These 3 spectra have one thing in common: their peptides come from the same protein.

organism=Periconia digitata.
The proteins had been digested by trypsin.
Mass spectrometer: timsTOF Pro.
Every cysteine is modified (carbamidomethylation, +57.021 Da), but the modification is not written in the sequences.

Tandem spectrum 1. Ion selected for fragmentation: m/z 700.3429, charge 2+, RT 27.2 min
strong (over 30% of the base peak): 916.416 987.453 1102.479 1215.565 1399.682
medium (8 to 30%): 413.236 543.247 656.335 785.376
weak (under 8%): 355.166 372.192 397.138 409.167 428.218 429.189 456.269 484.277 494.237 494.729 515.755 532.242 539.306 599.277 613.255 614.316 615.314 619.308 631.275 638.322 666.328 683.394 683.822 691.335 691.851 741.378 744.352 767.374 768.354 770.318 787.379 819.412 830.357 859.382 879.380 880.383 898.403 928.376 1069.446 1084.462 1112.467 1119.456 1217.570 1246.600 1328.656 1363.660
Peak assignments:
- y4, 428.22
- y5, 543.25
- y6, 656.34
- y7, 785.38
- y8, 916.42
- y9, 987.45
- y9^2+, 494.24
- y10, 1102.48
- y11, 1215.57
- y12, 1328.66
- b4, 413.24
- b5, 484.28
- b6, 615.31
- b7, 744.35
- y6-H2O, 638.32
- y7-H2O, 767.37
- y7-NH3, 768.35
- y8-H2O, 898.40
- y10-H2O, 1084.46
- y11-H2O^2+, 599.28
- precursor-H2O^2+, 691.34
- precursor, 1399.68
Candidates: {"AILDAMELDSGHK": "99%"}

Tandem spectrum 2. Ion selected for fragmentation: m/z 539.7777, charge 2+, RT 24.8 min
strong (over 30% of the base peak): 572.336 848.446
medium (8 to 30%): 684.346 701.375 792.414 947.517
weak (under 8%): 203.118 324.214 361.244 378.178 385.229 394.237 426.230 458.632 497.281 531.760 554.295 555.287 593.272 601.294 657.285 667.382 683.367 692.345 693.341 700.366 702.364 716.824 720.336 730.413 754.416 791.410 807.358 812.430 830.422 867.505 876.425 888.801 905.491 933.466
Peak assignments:
- y3, 361.24
- y5, 572.34
- y6, 701.38
- y7, 848.45
- y8, 947.52
- b3, 378.18
- y6-H2O, 683.37
- y6-NH3, 684.35
- y7-H2O, 830.42
- a2, 203.12
- int. PNIT, 426.23
Candidates: {"MVFEPNITK": "99%"}

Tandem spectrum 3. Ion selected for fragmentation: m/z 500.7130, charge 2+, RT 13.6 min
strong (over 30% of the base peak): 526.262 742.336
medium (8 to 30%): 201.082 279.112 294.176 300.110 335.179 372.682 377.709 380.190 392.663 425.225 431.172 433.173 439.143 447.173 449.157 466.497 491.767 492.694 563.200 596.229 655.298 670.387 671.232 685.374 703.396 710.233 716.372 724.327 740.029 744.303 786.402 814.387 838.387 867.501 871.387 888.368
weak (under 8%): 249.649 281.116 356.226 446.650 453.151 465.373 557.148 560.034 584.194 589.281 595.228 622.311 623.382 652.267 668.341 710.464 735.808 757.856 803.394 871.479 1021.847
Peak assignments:
- y2, 294.18
- y3, 425.23
- y4, 526.26
- y5, 655.30
- y6, 742.34
- y7, 871.39
- y6-H2O, 724.33
Candidates: {"EESETMFK": "99%"}

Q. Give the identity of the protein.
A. glycerol kinase (PDIGIT_LOCUS3497, A0A9W4XJ69).

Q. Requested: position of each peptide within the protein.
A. AILDAMELDSGHK (432-444), MVFEPNITK (511-519), EESETMFK (520-527).

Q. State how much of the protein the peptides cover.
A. 5% (30 of 551 residues).